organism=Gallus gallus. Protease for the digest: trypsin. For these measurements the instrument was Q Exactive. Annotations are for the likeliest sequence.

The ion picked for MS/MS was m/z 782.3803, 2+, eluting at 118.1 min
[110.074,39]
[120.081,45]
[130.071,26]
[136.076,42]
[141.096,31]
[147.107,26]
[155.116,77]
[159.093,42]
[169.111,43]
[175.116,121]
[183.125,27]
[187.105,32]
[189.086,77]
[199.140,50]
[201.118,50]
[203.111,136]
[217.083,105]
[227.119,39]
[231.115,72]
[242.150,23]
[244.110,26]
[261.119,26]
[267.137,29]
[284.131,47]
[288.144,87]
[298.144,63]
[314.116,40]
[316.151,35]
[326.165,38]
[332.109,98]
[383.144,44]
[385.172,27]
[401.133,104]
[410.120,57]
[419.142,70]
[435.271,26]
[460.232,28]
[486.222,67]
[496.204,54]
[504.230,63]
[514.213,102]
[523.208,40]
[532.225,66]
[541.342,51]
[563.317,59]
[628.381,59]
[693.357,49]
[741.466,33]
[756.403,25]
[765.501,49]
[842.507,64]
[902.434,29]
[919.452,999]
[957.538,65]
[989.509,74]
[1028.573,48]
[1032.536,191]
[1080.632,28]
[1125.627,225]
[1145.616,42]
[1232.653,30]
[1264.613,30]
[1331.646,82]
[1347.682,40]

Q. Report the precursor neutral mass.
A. 1562.746 Da; that is (m/z − 1.00728) times 2.

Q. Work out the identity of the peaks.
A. 120.08 (F immonium), 175.12 (y1), 189.09 (a2), 217.08 (b2), 316.15 (internal DSL), 332.11 (b3), 401.13 (b4-H2O), 419.14 (b4), 435.27 (y3), 460.23 (y7++), 504.23 (a5), 514.21 (b5-H2O), 532.23 (b5), 693.36 (y5), 902.43 (y7-NH3), 919.45 (y7), 1032.54 (y8), 1145.62 (y9), 1232.65 (y10), 1347.68 (y11)

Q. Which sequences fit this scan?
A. SEDSLIPEEEFLR (prob. 0.99)

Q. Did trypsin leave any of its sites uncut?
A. None.